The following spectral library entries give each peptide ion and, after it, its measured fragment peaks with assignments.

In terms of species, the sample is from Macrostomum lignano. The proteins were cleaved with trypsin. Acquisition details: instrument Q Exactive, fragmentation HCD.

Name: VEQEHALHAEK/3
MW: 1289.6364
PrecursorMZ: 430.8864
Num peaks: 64
101.07 16 imm Q
102.06 34 imm E
110.07 71 imm H
129.07 17
129.10 58 y1-H2O
130.09 37 y1-NH3
147.08 8
147.11 54 y1
175.12 8
183.11 7
201.12 100 a2
208.92 8
208.93 26
209.10 19 internal HA
212.10 12
229.12 32 b2
230.11 9 internal EQ-CO
240.10 36 internal EQ-H2O
240.13 14
241.08 11
249.10 8 internal EH-H2O
258.11 16 internal EQ
258.15 32 y2-H2O
267.11 8 internal EH
276.16 27 y2
320.14 8 internal EHA-H2O
322.19 18 internal HAL
338.15 12 internal EHA
347.19 42 y3
349.67 8
350.17 7
378.14 15
393.23 7 internal ALHA
400.20 10
403.22 30 y7²⁺
414.19 15
449.18 11
449.71 11
458.73 12 y8-H2O²⁺
478.21 8
484.25 36 y4
506.20 16
514.24 7
522.27 8
522.77 32 y9-H2O²⁺
523.26 38 y9-NH3²⁺
562.26 7
577.24 15
578.28 8
578.77 12
587.29 54 y10-H2O²⁺
595.24 8
596.29 29 y10²⁺
597.34 24 y5
659.33 8
668.37 35 y6
690.32 14
699.32 8
708.33 7
770.36 7
805.43 27 y7
827.38 9
916.43 8
934.48 11 y8
Chance of being right: 99%